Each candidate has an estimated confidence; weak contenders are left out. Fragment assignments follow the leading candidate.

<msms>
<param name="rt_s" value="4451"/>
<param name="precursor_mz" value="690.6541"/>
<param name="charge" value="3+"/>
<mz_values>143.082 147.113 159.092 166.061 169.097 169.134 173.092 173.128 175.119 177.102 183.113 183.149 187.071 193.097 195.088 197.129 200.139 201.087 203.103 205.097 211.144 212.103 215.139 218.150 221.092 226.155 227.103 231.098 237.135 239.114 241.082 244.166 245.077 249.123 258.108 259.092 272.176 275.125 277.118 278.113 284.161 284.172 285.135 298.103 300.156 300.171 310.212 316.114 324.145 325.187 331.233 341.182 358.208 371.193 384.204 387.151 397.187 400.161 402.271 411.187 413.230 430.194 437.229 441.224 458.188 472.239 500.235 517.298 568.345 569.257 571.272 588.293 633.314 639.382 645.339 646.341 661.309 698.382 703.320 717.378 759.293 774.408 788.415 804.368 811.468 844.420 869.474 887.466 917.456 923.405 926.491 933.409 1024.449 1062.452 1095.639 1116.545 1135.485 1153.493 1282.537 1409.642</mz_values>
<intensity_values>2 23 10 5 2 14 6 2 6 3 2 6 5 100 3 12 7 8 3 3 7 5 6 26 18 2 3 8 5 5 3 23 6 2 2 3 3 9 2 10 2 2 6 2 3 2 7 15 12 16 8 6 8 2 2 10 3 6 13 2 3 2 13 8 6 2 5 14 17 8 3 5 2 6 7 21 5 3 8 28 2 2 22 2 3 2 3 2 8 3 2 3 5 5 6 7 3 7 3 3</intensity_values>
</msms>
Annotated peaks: 143.082: AA internal, 147.113: y1, 173.092: EA-CO internal, 177.102: GF-CO internal, 187.071: DA internal, 193.097: a2, 200.139: y2-H2O, 201.087: EA internal, 203.103: TE-CO internal, 205.097: GF internal, 218.150: y2, 221.092: b2, 231.098: TE internal, 237.135: VH internal, 241.082: EE-H2O internal, 245.077: ED internal, 259.092: EE internal, 278.113: b3, 285.135: HF internal, 298.103: AED-H2O internal, 300.156: DAI internal, 316.114: AED internal, 331.233: y3, 371.193: DAIA internal, 384.204: FVH internal, 387.151: AAED internal, 400.161: HFD internal, 402.271: y4, 441.224: GFVH internal, 517.298: y5, 633.314: a6, 646.341: y6, 661.309: b6, 717.378: y7, 788.415: y8, 917.456: y9, 923.405: b8, 1024.449: b9, 1135.485: b10-H2O, 1153.493: b10, 1282.537: b11, 1409.642: y13
Best hit: GYGFVHFDTEEAAEDAIAK
Est. probability: 99%
PTMs: none
Chemical formula: C93H132N22O32
Error: +1.3 ppm
Intensity explained: 58%
Stretches of unproven order: G1-Y2, F4-H6, F7-D8

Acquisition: Digestion enzyme: trypsin. The instrument used was Q Exactive.